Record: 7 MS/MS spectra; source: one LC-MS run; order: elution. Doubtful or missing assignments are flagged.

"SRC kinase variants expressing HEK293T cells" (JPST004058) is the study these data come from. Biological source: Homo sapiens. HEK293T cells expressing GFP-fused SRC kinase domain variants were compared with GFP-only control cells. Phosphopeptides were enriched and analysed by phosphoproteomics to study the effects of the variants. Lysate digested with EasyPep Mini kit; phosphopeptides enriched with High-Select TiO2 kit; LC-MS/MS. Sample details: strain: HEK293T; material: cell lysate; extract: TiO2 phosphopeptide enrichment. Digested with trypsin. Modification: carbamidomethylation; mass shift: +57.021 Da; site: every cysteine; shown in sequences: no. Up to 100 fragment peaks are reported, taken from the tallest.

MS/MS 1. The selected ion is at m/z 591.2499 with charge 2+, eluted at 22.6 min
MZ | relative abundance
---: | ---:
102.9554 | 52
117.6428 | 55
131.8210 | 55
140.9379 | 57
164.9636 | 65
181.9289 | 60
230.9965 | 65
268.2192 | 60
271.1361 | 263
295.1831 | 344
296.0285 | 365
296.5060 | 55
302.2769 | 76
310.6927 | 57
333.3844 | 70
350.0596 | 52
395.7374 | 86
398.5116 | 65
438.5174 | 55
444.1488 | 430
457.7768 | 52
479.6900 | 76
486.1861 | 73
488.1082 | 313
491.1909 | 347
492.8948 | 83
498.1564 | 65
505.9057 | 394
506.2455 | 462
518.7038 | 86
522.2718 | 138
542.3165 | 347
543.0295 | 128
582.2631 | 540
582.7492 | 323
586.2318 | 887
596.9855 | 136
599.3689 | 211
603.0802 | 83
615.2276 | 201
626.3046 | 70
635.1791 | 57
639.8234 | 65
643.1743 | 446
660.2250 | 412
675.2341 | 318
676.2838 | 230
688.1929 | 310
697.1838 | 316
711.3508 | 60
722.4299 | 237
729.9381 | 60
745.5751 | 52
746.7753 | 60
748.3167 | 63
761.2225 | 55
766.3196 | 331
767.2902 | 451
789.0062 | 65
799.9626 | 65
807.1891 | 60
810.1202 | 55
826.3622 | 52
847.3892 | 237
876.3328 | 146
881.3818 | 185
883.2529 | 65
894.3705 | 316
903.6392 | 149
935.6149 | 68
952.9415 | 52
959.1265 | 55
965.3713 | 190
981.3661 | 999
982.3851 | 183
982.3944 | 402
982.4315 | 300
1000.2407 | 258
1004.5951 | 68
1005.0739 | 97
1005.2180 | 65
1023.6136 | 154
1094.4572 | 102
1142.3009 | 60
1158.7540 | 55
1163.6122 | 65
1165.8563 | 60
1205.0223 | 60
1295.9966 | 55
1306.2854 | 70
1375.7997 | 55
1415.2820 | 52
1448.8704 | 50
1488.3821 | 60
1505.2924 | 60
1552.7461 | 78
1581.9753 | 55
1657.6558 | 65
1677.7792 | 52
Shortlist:
  SLSEY(ph)NNFK (medium, 80%)
Neutral mass: 1180.485 Da
Ions assigned:
522.27 → y4
981.37 → y7
491.19 → y7++
1094.46 → y8
660.23 → b5
876.33 → y6-H2O

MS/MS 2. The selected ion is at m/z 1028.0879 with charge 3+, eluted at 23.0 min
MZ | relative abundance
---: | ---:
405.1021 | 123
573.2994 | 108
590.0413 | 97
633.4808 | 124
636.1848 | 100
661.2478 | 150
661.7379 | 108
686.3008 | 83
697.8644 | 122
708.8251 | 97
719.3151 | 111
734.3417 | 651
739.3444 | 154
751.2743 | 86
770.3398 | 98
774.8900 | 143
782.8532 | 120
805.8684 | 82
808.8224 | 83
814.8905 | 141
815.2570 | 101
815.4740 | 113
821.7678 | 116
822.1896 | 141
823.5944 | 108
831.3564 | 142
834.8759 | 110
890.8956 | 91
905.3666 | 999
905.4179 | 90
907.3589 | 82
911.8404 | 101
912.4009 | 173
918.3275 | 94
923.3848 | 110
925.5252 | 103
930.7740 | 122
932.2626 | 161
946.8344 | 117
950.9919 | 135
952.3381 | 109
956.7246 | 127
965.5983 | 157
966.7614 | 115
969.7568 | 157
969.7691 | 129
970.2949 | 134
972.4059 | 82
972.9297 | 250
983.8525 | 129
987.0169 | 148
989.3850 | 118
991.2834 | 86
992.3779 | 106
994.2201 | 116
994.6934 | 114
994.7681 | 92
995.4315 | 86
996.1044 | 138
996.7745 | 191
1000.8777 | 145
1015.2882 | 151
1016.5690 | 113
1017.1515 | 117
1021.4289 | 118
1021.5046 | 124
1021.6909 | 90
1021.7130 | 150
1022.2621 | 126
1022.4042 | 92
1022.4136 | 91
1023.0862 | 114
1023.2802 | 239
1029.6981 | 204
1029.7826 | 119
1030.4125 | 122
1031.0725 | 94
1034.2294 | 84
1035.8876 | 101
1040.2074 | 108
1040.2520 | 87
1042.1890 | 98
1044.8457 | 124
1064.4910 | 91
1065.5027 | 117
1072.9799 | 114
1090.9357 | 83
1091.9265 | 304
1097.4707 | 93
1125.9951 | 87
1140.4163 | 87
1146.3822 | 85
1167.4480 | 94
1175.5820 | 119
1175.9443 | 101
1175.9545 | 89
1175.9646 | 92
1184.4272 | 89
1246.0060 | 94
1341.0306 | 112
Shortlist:
  EDKS(ph)PSEESAPTTS(ph)PESVSGSVPSSGSSGR (very low, 15%)
  EDKS(ph)PSEESAPTTSPES(ph)VSGSVPSSGSSGR (very low, 5%)
  EDKSPSEES(ph)APTTS(ph)PESVSGSVPSSGSSGR (very low, 5%)
Positional isomers that this scan does not fully resolve.
Neutral mass: 3081.242 Da
Ions assigned under the best match:
734.34 → y8
1064.49 → y12
923.38 → y19++
1140.42 → b10
661.25 → b12-NH3++
1000.88 → b18-H2O++
995.43 → parent-H3PO4+++
1022.41 → parent-NH3+++
1065.50 → y12 isotope

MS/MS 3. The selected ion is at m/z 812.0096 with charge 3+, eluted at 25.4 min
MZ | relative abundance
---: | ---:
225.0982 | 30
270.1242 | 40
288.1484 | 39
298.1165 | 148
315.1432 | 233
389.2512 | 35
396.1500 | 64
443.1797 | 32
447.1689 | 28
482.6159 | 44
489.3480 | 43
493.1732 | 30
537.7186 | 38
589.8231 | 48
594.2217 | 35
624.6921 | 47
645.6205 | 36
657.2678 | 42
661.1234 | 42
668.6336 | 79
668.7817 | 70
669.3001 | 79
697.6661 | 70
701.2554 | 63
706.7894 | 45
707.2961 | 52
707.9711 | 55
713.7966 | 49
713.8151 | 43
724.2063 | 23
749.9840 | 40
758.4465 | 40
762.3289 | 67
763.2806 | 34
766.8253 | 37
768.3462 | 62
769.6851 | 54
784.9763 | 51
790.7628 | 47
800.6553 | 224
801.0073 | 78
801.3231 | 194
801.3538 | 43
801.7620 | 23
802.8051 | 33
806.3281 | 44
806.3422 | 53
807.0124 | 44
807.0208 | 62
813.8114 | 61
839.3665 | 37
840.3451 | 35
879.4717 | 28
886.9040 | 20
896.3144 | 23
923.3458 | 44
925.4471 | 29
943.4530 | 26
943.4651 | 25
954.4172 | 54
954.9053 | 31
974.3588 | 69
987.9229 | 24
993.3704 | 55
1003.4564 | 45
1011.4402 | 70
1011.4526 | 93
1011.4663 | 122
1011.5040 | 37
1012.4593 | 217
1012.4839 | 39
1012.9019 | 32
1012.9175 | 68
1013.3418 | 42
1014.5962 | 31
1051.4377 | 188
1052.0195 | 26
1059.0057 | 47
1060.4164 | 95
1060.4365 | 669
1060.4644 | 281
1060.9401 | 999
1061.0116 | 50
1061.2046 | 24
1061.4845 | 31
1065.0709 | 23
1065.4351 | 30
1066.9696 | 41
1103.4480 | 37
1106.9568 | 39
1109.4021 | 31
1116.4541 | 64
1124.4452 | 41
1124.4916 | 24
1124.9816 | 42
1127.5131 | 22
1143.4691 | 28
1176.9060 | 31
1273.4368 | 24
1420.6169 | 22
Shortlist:
  WQPDTEEEYEDSS(ph)GNVVNKK (medium, 75%)
  WQPDTEEEYEDS(ph)SGNVVNKK (very low, 10%)
Positional isomers that this scan does not fully resolve.
Neutral mass: 2433.007 Da
Ions assigned under the best match:
389.25 → y3
758.45 → y7
925.45 → y8
1012.48 → y9
1127.51 → y10
839.37 → y14++
954.42 → y16++
1060.44 → y18++
707.30 → y18+++
749.98 → y19+++
315.14 → b2
1011.45 → y18-H3PO4++
1051.44 → y18-H2O++
298.12 → b2-NH3
806.33 → parent-NH3+++
443.18 → PDTE internal
1060.94 → y18++ isotope

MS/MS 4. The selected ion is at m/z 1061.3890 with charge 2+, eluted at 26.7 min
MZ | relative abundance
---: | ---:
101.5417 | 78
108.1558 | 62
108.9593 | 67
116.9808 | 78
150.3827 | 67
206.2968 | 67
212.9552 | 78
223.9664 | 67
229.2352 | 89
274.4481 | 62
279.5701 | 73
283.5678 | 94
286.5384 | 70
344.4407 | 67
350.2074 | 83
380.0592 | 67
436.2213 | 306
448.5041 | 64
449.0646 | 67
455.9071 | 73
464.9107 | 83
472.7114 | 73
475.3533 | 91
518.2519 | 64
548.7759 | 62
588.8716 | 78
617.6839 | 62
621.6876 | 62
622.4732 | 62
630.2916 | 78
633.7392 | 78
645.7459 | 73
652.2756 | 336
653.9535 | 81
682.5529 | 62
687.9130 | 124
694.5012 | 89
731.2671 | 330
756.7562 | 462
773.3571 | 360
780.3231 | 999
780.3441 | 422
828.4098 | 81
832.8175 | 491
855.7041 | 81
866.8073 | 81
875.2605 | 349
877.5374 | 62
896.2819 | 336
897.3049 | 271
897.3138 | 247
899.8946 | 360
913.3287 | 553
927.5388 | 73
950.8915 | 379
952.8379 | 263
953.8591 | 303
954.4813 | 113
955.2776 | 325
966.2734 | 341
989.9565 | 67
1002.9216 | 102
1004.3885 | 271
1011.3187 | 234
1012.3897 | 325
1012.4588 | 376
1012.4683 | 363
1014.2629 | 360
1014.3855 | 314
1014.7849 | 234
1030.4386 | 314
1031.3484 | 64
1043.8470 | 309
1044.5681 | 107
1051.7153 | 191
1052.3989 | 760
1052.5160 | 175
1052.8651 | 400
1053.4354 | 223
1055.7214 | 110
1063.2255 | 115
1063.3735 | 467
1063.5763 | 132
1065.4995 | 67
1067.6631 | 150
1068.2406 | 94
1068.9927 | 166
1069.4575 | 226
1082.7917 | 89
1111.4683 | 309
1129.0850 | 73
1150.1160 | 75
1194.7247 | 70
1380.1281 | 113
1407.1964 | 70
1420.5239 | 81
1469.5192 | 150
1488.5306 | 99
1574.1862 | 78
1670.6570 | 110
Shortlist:
  Y(ph)TIGHAWTTDY(ph)GCSDSK (low, 60%)
  Y(ph)TIGHAWTTDYGCSDS(ph)K (very low, 10%)
  Y(ph)TIGHAWTTDYGCS(ph)DSK (very low, 5%)
  YT(ph)IGHAWTTDY(ph)GCSDSK (very low, 5%)
Positional isomers that this scan does not fully resolve.
Neutral mass: 2120.763 Da
Ions assigned under the best match:
896.28 → y7
1011.32 → y8
832.82 → y14++
1111.47 → b9
1469.52 → b11
1012.39 → parent-H3PO4++
1052.40 → parent-H2O++
1052.87 → parent-NH3++

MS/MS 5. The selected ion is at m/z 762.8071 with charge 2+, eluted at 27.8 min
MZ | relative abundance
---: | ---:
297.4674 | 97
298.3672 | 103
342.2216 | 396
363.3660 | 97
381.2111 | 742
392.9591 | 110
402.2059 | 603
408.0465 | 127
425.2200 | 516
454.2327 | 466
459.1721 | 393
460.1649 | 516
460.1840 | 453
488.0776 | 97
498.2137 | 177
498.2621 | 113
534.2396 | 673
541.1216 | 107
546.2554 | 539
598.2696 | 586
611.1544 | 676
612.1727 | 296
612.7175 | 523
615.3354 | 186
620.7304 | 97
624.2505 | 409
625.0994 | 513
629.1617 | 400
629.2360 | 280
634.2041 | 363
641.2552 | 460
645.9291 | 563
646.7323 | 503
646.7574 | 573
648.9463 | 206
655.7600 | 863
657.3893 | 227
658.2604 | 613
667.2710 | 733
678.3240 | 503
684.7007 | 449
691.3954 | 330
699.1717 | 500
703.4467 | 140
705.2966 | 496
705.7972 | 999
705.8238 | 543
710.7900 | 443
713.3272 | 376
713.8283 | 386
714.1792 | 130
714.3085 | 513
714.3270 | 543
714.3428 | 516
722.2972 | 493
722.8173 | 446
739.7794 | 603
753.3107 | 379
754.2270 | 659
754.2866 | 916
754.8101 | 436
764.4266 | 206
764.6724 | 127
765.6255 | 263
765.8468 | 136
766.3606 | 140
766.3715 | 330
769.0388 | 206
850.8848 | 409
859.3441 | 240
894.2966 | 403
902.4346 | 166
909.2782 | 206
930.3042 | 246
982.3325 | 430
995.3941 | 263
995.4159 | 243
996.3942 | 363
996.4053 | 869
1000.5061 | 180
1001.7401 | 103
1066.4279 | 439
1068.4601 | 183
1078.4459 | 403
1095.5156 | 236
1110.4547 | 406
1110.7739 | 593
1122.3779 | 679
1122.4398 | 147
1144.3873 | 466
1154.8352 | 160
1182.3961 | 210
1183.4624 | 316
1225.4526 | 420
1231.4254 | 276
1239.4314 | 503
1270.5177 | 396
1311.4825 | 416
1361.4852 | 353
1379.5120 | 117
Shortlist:
  DVDEAHY(ph)AYSFK (medium, 80%)
  DVDEAHYAY(ph)SFK (very low, 15%)
Positional isomers that this scan does not fully resolve.
Neutral mass: 1523.600 Da
Ions assigned under the best match:
381.21 → y3
995.39 → y7
498.21 → y7++
1066.43 → y8
655.76 → y10++
705.30 → y11++
459.17 → b4
667.27 → b6
1144.39 → b9
1231.43 → b10
646.76 → y10-H2O++
713.83 → parent-H3PO4++
754.29 → parent-NH3++
714.33 → parent-H3PO4++ isotope

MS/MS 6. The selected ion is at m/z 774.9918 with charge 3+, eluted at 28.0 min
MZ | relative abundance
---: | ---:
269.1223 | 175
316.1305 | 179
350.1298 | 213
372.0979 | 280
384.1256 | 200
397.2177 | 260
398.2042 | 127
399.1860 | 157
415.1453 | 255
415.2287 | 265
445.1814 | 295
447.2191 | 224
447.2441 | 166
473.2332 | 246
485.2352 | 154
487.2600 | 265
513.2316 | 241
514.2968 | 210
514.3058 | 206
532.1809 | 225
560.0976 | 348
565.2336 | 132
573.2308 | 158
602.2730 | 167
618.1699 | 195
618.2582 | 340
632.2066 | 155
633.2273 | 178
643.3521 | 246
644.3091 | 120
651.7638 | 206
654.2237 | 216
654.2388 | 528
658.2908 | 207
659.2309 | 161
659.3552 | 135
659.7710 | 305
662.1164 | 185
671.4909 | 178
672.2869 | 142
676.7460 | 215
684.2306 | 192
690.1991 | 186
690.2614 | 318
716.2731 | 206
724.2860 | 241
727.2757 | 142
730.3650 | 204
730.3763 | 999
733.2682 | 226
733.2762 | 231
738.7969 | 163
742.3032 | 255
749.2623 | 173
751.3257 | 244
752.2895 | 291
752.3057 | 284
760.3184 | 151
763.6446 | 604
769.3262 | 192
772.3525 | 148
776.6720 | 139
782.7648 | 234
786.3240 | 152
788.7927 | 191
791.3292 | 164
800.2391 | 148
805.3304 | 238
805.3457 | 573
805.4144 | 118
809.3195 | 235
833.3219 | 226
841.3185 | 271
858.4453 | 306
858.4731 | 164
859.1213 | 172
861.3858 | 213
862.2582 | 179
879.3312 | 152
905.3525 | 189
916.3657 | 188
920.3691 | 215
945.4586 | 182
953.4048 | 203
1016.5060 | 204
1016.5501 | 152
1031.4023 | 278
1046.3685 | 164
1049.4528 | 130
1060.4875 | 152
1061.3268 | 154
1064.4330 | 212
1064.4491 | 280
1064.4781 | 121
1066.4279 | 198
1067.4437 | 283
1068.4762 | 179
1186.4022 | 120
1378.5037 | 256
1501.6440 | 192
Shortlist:
  EDASAEDSCAEAAASGAADGATAPK (low, 60%)
Neutral mass: 2321.954 Da
Ions assigned:
730.38 → y8
858.45 → y10
945.46 → y11
473.23 → y11++
1016.51 → y12
644.31 → y15++
1378.50 → b14
1501.64 → y17-NH3
751.33 → y17-NH3++
769.33 → parent-NH3+++

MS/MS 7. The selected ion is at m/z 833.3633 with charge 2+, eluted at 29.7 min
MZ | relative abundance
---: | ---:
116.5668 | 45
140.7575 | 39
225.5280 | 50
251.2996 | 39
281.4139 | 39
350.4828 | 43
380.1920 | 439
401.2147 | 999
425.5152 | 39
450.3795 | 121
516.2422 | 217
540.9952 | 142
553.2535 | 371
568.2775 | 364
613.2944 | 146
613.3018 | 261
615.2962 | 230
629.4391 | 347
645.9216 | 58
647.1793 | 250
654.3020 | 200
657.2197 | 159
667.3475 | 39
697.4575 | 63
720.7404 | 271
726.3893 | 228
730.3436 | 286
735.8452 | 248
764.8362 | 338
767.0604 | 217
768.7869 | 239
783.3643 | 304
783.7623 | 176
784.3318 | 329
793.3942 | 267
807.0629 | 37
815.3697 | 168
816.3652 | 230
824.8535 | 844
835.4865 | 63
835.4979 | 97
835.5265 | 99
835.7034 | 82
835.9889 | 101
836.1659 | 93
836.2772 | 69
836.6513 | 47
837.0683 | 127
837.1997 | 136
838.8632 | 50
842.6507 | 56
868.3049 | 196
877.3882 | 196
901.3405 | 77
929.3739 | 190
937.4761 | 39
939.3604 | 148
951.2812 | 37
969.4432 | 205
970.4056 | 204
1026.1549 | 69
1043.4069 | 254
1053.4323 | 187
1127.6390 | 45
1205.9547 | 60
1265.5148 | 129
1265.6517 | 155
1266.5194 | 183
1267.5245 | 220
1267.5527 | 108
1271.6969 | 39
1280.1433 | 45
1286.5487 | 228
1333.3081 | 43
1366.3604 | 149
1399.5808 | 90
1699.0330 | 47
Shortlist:
  HELSTEY(ph)IPDPER (high, 99%)
Theoretical neutral mass: 1664.7083 Da
Neutral mass: 1664.712 Da
Ions assigned:
401.21 → y3
516.24 → y4
613.29 → y5
726.39 → y6
1286.55 → y10
764.84 → y12++
380.19 → b3
568.28 → b5
1053.43 → b8
1265.51 → b10
824.85 → parent-NH3++
1266.52 → b10 isotope
1267.52 → b10 2nd isotope